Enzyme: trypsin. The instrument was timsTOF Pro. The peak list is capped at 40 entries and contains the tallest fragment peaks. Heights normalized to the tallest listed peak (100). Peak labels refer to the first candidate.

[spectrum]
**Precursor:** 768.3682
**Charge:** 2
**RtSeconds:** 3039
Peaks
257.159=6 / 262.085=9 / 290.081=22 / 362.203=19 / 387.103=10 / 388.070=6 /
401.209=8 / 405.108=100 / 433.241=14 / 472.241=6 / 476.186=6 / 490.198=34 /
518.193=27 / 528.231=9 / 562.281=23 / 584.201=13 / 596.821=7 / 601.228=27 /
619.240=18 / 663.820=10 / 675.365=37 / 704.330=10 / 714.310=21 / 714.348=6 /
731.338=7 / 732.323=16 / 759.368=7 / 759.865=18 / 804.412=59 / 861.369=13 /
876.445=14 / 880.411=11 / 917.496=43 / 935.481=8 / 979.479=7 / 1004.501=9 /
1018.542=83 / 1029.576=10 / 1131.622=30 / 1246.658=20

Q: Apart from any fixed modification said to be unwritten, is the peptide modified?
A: Yes: carbamidomethylation on C1.

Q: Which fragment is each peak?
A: y3 (362.203), y4 (433.241), y5 (562.281), y6 (675.365), y7 (804.412), y8 (917.496), y9 (1018.542), y10 (1131.622), y11 (1246.658), b2 (290.081), b3 (405.108), b4 (518.193), b5 (619.240), b6 (732.323), b7 (861.369), y2-H2O (257.159), b3-H2O (387.103), b5-H2O (601.228), b6-H2O (714.310), a2 (262.085), a4 (490.198), a6 (704.330), prec-H2O^2 (759.368)

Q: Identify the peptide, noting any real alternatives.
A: C[Carbamidomethyl]EDITIELEASQK
Chance of being right: 99%

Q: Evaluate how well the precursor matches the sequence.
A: The mass error is +2.2 ppm, as the calculated m/z is 768.3665.

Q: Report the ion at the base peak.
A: m/z 405.108, ion b3, the first 3 residues (CED), charge 1+.

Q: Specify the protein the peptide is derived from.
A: Myosin heavy chain (EDS130_LOCUS23763, A0A814UHK3, Adineta ricciae), residues 1495 to 1507 (not unique: other genes encoding it, 8).

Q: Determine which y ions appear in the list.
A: y3, y4, y5, y6, y7, y8, y9, y10 and y11.